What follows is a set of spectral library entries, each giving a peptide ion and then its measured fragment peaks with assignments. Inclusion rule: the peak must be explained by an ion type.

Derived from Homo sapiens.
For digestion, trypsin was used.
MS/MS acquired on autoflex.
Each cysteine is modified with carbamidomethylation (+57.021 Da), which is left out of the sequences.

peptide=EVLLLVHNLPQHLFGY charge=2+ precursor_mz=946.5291
324.187;59 b3-H2O
326.245;81 int(VLL)
342.199;475 b3
437.273;105 b4-H2O
455.284;582 b4
476.258;59 int(LPQH)
499.254;156 y4
540.377;96 a5
568.368;485 b5
636.313;408 y5
667.434;200 b6
697.398;789 b12++
697.897;875 b12++ 13C
753.940;656 b13++
754.447;800 b13++ 13C
764.369;133 y6
775.923;375 y13++
804.488;267 b7
827.475;609 b14++
832.474;132 y14++
855.990;248 b15++
861.423;1000 y7
918.536;334 b8
937.522;366 prec-H2O++
938.016;495 prec-NH3++
974.504;100 y8
1003.627;92 a9
1031.624;667 b9
1088.561;183 y9
1225.609;328 y10
1256.736;229 b11
1324.681;129 y11
1325.682;172 y11 13C
1437.750;72 y12
Conf.: confident

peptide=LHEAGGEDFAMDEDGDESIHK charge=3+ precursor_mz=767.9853
393.194;196 y7++
397.256;172 y3
463.180;130 int(EDFA)
491.143;159 int(MDED)
506.214;206 y9-H2O++
514.218;148 b10++
638.259;349 y11++
665.259;255 y12-NH3++
747.319;136 y13++
762.324;178 prec-NH3+++
785.371;470 y7
809.342;898 b8
882.397;134 y8-H2O
900.405;966 y8
956.409;654 b9
961.892;235 y18++
1017.901;125 y19-NH3++
1018.410;189 y19-NH3++ 13C
1026.406;119 y19++
1027.450;904 b10
1078.416;185 b20++
1140.475;150 b11-H2O
1144.473;1000 y10
1158.496;176 b11
1275.495;233 y11
Conf.: confident

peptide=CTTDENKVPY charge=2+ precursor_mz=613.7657
244.077;132 b2-H2O
262.087;118 b2
279.134;625 y2
514.229;170 b9-H2O++
607.203;117 b5
703.230;128 b6-H2O
721.238;107 b6
849.340;279 b7
864.405;171 y7
920.413;114 a8
948.408;1000 b8
965.468;118 y8
Conf.: confident